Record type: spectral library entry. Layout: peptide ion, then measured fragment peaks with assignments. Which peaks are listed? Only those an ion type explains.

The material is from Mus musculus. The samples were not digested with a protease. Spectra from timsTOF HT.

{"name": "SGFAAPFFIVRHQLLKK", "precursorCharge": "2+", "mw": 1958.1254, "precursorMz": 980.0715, "mz_array": [275.209, 363.168, 434.206, 501.375, 531.257, 763.467, 766.501, 786.425, 798.995, 907.013, 907.520, 908.043, 971.057, 971.560, 1264.770], "intensity_array": [18, 16, 35, 16, 20, 27, 17, 21, 27, 58, 100, 17, 10, 54, 11], "annotation": ["y(2)", "b(4)", "b(5)", "y(4)", "b(6)", "y(12)^2", "y(6)", "b(14)^2", "y(13)^2", "b(16)^2", "b(16)^2 M+1", "y(15)^2", "precursor-18^2", "precursor-17^2", "y(10)-17"]}
Estimated probability: 99%

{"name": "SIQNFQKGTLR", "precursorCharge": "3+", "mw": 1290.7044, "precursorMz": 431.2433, "mz_array": [342.709, 343.203, 351.711, 416.249, 425.247, 425.254, 446.274, 473.759, 482.276, 537.297, 537.787, 546.302, 574.366, 702.430], "intensity_array": [25, 11, 9, 15, 15, 11, 100, 23, 10, 18, 34, 23, 73, 31], "annotation": ["y(6)-18^2", "y(6)-17^2", "y(6)^2", "y(7)-18^2", "precursor-18^3", "y(7)^2", "y(4)", "y(8)-17^2", "y(8)^2", "y(9)-18^2", "y(9)-17^2", "y(9)^2", "y(5)", "y(6)"]}
Estimated probability: 99%